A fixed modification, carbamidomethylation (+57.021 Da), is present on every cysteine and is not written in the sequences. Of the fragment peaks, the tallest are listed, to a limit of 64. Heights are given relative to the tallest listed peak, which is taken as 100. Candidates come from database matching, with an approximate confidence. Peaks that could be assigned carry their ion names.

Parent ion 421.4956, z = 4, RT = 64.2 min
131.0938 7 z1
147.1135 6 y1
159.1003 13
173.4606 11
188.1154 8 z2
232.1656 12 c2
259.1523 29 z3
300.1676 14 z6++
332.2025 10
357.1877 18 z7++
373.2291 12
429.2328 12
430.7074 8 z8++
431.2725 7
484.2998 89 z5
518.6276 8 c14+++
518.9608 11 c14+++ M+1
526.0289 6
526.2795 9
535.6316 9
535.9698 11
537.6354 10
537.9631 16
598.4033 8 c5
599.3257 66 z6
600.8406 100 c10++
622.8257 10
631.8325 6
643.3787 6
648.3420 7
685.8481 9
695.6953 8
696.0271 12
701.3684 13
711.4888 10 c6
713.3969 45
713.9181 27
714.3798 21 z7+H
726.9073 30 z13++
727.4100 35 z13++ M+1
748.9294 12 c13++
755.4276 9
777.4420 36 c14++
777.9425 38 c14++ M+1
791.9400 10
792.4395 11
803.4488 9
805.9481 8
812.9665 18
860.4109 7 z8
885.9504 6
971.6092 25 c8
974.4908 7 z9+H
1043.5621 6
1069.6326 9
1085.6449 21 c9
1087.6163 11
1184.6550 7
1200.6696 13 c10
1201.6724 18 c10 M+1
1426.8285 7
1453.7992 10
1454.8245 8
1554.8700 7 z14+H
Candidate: ITRPLLLM[Oxidation]NDKPAGK
Confidence: 99%
Alternative assignments: none in contention
Mods: oxidation on M8
Monoisotopic mass: 1681.9549 Da
Precursor error: -1.0 ppm
Intensity explained: 62%
Protein: Copine-2 (Cpne2, P59108)
Location: 127-141
Organism: Mus musculus
Precursor neutral mass: 1681.953 Da
Order not shown by the fragments: I1-T2, R3-L5, K11-P12

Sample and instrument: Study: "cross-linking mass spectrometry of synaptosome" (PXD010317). Species: Mus musculus. Experimental condition: run type: fraction series; strain: C57BL/6; material: hippocampus; extract: synaptosome fraction; treatment: DSSO cross-linking; fraction: SCX fraction 18. Digest: trypsin. MS/MS on LTQ Orbitrap Elite, fragmentation by ETD.